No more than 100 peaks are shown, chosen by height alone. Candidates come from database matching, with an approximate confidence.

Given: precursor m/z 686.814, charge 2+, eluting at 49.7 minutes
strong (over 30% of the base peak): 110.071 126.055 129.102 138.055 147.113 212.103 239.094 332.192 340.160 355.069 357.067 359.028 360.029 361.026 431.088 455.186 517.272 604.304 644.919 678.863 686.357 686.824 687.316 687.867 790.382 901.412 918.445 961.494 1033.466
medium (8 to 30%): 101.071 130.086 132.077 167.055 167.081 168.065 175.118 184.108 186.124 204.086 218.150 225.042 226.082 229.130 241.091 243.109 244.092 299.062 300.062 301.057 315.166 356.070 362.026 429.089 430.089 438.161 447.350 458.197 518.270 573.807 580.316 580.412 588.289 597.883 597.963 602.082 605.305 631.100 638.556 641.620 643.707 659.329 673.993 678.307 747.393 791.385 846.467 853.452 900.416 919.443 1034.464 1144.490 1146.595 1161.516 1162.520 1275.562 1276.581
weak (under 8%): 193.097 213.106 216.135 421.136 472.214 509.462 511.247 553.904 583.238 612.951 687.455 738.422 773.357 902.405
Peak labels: 101.07 (immonium Q) | 129.10 (y1-H2O) | 130.09 (y1-NH3) | 147.11 (y1) | 184.11 (a2) | 212.10 (b2) | 213.11 (b2 13C) | 218.15 (y2) | 315.17 (y3-NH3) | 332.19 (y3) | 340.16 (b3) | 438.16 (b4-NH3) | 455.19 (b4) | 517.27 (y5) | 518.27 (y5 13C) | 583.24 (b5) | 604.30 (y6) | 605.31 (y6 13C) | 678.31 (precursor-NH3²⁺) | 773.36 (y7-NH3) | 790.38 (y7) | 791.39 (y7 13C) | 901.41 (y8-NH3) | 918.45 (y8) | 919.44 (y8 13C) | 1033.47 (y9) | 1034.46 (y9 13C) | 1144.49 (y10-NH3) | 1161.52 (y10) | 1162.52 (y10 13C) | 1275.56 (y11)
Leading candidate: PNQDQWSGQNAK - 99%
Explained intensity: 40%; Backbone bonds with an ion: 10 of 11; Source protein: Semenogelin-2 (SEMG2, Q02383); Location: 513-524; Residues the ladder does not order: G8-Q9

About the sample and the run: The sample originates from Homo sapiens. The sample: material: ejaculated spermatozoa. The data were collected using HCD fragmentation.